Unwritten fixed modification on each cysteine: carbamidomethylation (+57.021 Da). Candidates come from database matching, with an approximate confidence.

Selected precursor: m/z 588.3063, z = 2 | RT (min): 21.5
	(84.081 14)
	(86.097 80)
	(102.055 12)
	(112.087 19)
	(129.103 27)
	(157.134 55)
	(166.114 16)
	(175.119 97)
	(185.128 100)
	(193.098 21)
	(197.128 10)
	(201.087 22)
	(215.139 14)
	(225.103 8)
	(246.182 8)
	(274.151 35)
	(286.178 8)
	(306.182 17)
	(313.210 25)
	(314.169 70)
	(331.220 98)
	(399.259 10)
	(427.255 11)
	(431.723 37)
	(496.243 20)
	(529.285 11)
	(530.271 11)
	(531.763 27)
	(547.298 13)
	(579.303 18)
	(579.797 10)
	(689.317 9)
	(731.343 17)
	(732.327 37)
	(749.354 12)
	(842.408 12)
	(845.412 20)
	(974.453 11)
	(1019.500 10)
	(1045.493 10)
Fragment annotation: y1 = 175.119; y2 = 331.220; y4 = 547.298; y6 = 749.354; y7++ = 431.723; y8++ = 496.243; y9++ = 531.763; b2 = 185.128; b3 = 314.169; b4 = 427.255; y2-H2O = 313.210; y4-H2O = 529.285; y4-NH3 = 530.271; y6-H2O = 731.343; y6-NH3 = 732.327; y7-NH3 = 845.412; y8-NH3 = 974.453; y9-NH3 = 1045.493; a2 = 157.134; a3 = 286.178; a4 = 399.259; p-H2O++ = 579.303; p-NH3++ = 579.797; AE internal = 201.087; imm L/I = 86.097; imm E = 102.055; imm R-NH3 = 112.087
Suggested sequence: LAEISDTDRR, near certain
Modifications: none; Monoisotopic mass: 1174.5942 Da; Precursor mass error: +3.3 ppm

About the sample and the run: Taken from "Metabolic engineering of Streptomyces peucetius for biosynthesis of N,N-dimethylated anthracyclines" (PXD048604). Sample source (organism): Streptomyces peucetius subsp. caesius. Protease for the digest: trypsin. The mass spectrometer used was Q Exactive HF, with HCD as the fragmentation method.